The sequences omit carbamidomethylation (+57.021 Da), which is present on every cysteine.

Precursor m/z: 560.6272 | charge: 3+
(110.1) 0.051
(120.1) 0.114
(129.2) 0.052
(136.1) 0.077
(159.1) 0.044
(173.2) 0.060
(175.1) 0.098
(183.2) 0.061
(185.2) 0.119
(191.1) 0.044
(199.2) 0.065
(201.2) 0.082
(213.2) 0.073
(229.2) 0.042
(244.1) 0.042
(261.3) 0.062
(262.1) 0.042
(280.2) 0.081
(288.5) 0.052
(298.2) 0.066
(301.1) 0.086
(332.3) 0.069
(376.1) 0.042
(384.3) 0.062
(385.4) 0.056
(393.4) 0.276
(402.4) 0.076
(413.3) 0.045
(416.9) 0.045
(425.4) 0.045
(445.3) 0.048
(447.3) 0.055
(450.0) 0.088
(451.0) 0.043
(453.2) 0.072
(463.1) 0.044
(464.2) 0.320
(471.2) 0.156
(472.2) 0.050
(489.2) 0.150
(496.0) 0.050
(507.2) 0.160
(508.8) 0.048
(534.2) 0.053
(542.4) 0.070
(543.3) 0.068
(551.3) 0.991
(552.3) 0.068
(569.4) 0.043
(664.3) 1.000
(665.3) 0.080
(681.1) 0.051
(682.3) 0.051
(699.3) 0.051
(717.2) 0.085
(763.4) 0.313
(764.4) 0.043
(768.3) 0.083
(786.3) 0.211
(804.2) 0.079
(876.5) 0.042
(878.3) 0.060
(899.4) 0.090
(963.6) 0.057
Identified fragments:
- immonium F, 120.1
- y1, 175.1
- b2-H2O, 301.1
- y3-NH3, 376.1
- y4-NH3, 447.3
- y4, 464.2
- b4-H2O, 489.2
- b4, 507.2
- b9++, 508.8
- y5-NH3, 534.2
- y5, 551.3
- y5 iso1, 552.3
- y6, 664.3
- y6 iso1, 665.3
- b6-H2O, 699.3
- b6, 717.2
- y7, 763.4
- y7 iso1, 764.4
- b7-H2O, 786.3
- b7, 804.2
- y8, 876.5
- b8-H2O, 899.4
- y9, 963.6
Assignment: (+42.01)-EM(+15.99)TSPLSLVISAFAR
Certainty: 80%
Also possible: none

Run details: The biological source of the sample is Salmonella phage SPN3US. The sample was digested using trypsin. Spectrometer: Orbitrap Fusion Lumos. Fragment m/z values are accurate only to about 0.5.